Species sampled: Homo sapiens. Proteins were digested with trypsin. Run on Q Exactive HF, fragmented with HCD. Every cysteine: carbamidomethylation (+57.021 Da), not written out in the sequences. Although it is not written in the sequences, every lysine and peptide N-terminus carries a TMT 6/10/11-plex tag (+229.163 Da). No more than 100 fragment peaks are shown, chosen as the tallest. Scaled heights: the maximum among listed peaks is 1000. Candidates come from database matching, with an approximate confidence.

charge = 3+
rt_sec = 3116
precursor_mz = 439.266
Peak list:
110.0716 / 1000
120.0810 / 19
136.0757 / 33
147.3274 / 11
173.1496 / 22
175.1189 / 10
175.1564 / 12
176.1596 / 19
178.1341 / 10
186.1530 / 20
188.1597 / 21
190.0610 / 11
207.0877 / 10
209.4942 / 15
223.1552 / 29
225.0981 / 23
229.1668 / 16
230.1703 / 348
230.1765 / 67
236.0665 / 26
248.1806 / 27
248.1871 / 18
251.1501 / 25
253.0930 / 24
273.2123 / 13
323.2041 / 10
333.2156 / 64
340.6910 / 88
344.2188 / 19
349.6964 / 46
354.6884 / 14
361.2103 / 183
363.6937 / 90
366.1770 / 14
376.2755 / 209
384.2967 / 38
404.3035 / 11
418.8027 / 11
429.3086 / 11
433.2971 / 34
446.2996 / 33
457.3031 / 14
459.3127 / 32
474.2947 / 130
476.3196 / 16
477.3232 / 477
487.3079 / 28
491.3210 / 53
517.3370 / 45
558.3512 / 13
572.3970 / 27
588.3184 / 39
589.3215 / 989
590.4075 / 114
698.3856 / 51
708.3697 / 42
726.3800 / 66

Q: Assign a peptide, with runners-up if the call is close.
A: MLDHLTK - near certain, 99%

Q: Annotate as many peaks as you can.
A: 110.0716: imm. H | 223.1552: int. HL-CO | 225.0981: int. DH-CO | 230.1703: cleaved tag | 251.1501: int. HL | 253.0930: int. DH | 333.2156: a1 | 354.6884: b4-H2O(2+) | 361.2103: b1 | 363.6937: b4(2+) | 366.1770: int. LDH | 376.2755: y1 | 446.2996: a2 | 459.3127: y2-H2O | 474.2947: b2 | 477.3232: y2 | 572.3970: y3-H2O | 589.3215: b3 | 590.4075: y3 | 698.3856: a4 | 708.3697: b4-H2O | 726.3800: b4

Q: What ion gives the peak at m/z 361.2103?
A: Peak at m/z 361.2103, assigned b1: the first residue (M), charge 1+.